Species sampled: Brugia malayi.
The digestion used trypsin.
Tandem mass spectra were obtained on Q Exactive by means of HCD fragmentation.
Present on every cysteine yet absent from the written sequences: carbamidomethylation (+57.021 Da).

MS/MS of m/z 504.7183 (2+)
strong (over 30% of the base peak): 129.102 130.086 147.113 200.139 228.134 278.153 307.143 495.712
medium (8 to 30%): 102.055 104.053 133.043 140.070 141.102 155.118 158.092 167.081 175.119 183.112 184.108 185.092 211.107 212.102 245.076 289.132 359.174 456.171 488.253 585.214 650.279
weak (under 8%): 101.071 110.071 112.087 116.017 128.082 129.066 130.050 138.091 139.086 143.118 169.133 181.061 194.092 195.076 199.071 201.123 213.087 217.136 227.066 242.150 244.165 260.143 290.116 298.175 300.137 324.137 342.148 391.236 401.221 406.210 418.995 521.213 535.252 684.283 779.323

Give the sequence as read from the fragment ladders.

The neutral mass of the precursor (m/z 504.7183, 2+) is 1007.422 Da.

y series from the C-terminal end, starting value H2O + H+ (19.018):
y1 147.113: +128.095 = K
y2 307.143: +160.030 = C(+57.02)
y3 406.210: +99.067 = V
y4 535.252: +129.042 = E
y5 650.279: +115.027 = D
y6 779.323: +129.044 = E
Subtracting the last y ion from MH+: 229.11 = maybe Q + T; order not shown

These steps get as far as [229.11 Da]EDEVCK, leaving the gaps open.

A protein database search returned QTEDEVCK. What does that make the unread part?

- QT: calculated 229.106, observed 229.11
Total: 1007.423 Da calculated, 1007.422 Da from the precursor.

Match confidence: 0.99
Peak annotations:
101.07 → a1
102.06 → imm E
129.10 → y1-H2O
130.09 → y1-NH3
133.04 → imm C(cam)
147.11 → y1
212.10 → b2-H2O
213.09 → b2-NH3
289.13 → y2-H2O
290.12 → y2-NH3
307.14 → y2
406.21 → y3
456.17 → b4-H2O
495.71 → parent-H2O++
535.25 → y4
585.21 → b5-H2O
650.28 → y5
684.28 → b6-H2O
779.32 → y6